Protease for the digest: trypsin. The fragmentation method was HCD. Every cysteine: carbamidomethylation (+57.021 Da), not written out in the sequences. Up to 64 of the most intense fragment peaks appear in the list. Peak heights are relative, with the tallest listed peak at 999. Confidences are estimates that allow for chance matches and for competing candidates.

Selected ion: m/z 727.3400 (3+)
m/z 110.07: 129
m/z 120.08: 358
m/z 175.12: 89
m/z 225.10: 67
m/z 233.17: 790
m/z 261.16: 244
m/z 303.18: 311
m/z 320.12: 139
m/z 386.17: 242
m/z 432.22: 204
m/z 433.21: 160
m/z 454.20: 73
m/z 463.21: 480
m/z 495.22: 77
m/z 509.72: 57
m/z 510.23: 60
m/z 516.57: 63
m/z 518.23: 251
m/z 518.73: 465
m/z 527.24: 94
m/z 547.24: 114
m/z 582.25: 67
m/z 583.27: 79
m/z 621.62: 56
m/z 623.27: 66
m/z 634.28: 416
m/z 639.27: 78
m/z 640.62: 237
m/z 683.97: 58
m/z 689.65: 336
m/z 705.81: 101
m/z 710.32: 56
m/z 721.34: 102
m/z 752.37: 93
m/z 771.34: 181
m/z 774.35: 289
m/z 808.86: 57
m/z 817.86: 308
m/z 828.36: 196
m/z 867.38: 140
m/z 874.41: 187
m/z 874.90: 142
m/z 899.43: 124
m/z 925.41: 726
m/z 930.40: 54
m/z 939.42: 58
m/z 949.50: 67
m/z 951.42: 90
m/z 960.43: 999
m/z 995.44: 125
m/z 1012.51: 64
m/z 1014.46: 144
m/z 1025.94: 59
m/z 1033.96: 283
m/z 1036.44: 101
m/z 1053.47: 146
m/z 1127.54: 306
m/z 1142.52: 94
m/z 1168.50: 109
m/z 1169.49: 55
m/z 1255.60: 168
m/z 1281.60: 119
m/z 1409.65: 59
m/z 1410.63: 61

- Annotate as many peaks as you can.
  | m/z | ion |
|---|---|
| 175.12 | y1 +R |
| 303.18 | y2 +Q |
| 432.22 | y3 +E |
| 547.24 | y4 +D |
| 634.28 | y5 +S |
| 771.34 | y6 +H |
| 386.17 | y6²⁺ |
| 828.36 | y7 +G |
| 925.41 | y8 +P |
| 463.21 | y8²⁺ |
| 1053.47 | y9 +Q |
| 527.24 | y9²⁺ |
| 1168.50 | y10 +D |
| 1281.60 | y11 +L |
| 1410.63 | y12 +Q[+0.9840] |
| 705.81 | y12²⁺ |
| 774.35 | y13²⁺ +H |
| 817.86 | y14²⁺ +S |
| 874.41 | y15²⁺ +L |
| 621.62 | y16³⁺ +D |
| 960.43 | y17²⁺ +G |
| 640.62 | y17³⁺ |
| 1033.96 | y18²⁺ +F |
| 689.65 | y18³⁺ |
| 261.16 | b2 +IF |
| 433.21 | b4 +GD |
| 899.43 | b8 |
| 1012.51 | b9 +L |
| 1127.54 | b10 +D |
| 1255.60 | b11 +Q |
| 874.90 | b16²⁺ |
| 939.42 | b17²⁺ +E |
| 454.20 | y8-H2O²⁺ |
| 1036.44 | y9-NH3 |
| 518.23 | y9-H2O²⁺ |
| 518.73 | y9-NH3²⁺ |
| 951.42 | y17-H2O²⁺ |
| 752.37 | b7-H2O |
| 930.40 | b17-H2O²⁺ |
| 233.17 | a2 |
| 721.34 | precursor-H2O³⁺ |
| 225.10 | int. SH |
| 320.12 | int. FGD |
| 495.22 | int. HQ[+0.9840]LD |
| 110.07 | Imm-H |
| 120.08 | Imm-F |

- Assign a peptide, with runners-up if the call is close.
  IFGDLSHQ[+0.9840]LDQPGHSDEQR
Chance of being right: 0.99